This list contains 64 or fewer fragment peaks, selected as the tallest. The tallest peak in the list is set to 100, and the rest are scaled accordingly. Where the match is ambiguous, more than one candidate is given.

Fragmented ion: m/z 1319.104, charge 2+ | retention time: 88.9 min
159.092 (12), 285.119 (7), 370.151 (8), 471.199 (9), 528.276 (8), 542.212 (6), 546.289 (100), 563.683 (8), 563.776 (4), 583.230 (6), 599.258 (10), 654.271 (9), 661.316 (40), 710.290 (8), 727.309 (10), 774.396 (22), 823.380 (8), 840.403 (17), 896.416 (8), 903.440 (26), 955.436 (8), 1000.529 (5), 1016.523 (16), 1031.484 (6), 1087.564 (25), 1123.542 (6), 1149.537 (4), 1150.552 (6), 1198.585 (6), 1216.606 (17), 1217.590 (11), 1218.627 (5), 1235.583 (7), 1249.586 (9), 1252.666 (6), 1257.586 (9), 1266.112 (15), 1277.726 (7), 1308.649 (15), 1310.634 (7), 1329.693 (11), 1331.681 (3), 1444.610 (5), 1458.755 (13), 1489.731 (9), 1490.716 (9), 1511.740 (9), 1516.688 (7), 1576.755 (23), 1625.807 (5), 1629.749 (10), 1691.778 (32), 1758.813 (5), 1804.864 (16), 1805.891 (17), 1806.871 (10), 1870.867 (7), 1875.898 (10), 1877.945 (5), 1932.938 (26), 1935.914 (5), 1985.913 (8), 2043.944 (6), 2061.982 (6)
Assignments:
- y5, 546.289
- y6 +D, 661.316
- y7 +L, 774.396
- y8 +E, 903.440
- y9 +L, 1016.523
- y10 +A, 1087.564
- y11 +E, 1216.606
- y12 +L, 1329.693
- y13 +C[Carbamidomethyl], 1489.731
- y14 +S, 1576.755
- y15 +D, 1691.778
- y16 +I, 1804.864
- y17 +A, 1875.898
- y18 +G, 1932.938
- y5-H2O, 528.276
- y11-H2O, 1198.585
- y19-NH3, 2043.944
- imm(W), 159.092
Peptide candidates:
1. [Acetyl]-M[Oxidation]SNWQGAIDSC[Carbamidomethyl]LEALELDPSNTK | 0.90
Modified residues: acetylation on the N-terminus, oxidation on M1 and carbamidomethylation on C11; Molecular formula: C110H173N29O42S2; Calculated mass: 2636.1734 Da; Share of listed intensity explained: 52%; Protein match: Peptidyl-prolyl cis-trans isomerase D (PPID, Q08752); Location: 286-308; Organism: Homo sapiens; Residues the ladder does not order: M1-Q5, P19-K23

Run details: Biological source: Homo sapiens. Proteins were digested with trypsin. Frag. method: HCD.